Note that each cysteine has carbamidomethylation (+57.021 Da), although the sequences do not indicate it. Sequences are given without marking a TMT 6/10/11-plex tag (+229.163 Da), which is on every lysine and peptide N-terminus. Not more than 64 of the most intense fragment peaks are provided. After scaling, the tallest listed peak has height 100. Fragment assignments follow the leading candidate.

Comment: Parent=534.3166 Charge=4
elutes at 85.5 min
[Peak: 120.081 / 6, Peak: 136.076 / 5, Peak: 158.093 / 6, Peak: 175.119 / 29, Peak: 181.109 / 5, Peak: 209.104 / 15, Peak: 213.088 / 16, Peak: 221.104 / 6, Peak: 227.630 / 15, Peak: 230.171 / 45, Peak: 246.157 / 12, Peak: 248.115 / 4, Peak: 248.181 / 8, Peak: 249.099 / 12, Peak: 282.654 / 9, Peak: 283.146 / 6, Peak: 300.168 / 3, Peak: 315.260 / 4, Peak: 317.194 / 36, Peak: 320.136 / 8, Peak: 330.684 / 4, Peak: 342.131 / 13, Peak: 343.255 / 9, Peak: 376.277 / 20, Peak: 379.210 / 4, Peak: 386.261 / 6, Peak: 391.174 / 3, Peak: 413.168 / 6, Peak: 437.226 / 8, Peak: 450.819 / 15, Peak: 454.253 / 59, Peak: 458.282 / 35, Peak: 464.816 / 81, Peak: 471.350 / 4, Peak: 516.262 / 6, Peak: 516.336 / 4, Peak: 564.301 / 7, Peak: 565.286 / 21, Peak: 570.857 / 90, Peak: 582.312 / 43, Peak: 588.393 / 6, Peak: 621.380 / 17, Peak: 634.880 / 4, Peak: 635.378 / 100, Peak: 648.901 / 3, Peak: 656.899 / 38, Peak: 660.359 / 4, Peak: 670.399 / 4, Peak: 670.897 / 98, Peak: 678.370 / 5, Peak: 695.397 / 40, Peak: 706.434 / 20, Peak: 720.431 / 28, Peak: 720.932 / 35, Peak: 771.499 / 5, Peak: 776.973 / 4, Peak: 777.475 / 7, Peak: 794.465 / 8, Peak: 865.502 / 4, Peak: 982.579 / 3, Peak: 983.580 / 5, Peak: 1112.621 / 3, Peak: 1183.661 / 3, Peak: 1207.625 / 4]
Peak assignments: [(158.093, "y1-NH3"), (175.119, "y1"), (181.109, "HA-CO internal"), (209.104, "HA internal"), (213.088, "PD internal"), (227.630, "y4++"), (230.171, "whole tag"), (246.157, "y2"), (283.146, "y5-NH3++"), (300.168, "y3-NH3"), (315.260, "a1"), (317.194, "y3"), (342.131, "PDE internal"), (343.255, "b1"), (379.210, "LQH internal"), (413.168, "PDEA internal"), (437.226, "y4-NH3"), (454.253, "y4"), (458.282, "b2"), (464.816, "b4++"), (471.350, "IK internal"), (565.286, "y5-NH3"), (570.857, "b6++"), (582.312, "y5"), (635.378, "b7++"), (670.897, "b8++"), (678.370, "y6-NH3"), (695.397, "y6"), (720.431, "b9++"), (720.932, "b9++ isotope"), (776.973, "b10++"), (777.475, "b10++ isotope"), (794.465, "y7"), (865.502, "y8")]
Best match: LDIKPDEAVLQHAAR
ID confidence: 0.99
Also possible: nothing close
Elemental formula: C89[13C]8H162N24[15N]2O27
Explained intensity: 79%
Backbone bonds with an ion: 12 of 14
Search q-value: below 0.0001
Organism: Mus musculus
Observed mass: 2133.237 Da

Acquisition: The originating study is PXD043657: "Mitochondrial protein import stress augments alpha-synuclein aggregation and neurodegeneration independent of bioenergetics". Species: Mus musculus. Sample details: material: spinal cord, Triton X-100 insoluble fraction; extract: 0.5% Triton X-100 insoluble fraction. Enzyme used for proteolysis: trypsin. MS used: Orbitrap Fusion Lumos.